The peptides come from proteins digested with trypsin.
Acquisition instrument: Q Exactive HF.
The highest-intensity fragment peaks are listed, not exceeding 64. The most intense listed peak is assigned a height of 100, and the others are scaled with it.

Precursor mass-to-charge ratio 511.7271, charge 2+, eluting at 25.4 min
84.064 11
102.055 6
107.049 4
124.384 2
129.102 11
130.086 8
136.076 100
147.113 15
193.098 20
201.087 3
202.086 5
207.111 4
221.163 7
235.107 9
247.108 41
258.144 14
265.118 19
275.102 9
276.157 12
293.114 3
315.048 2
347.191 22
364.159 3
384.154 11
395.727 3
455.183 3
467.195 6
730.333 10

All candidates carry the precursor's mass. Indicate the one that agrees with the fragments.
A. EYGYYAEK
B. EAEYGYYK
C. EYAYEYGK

A (EYGYYAEK).

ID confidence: good
Peak identities: 147.113 y1 | 276.157 y2 | 347.191 y3 | 730.333 y6 | 293.114 b2 | 129.102 y1-H2O | 130.086 y1-NH3 | 258.144 y2-H2O | 275.102 b2-H2O | 102.055 a1 | 265.118 a2 | 201.087 internal AE | 207.111 internal YA-CO | 235.107 internal YA | 384.154 internal YGY | 136.076 Imm-Y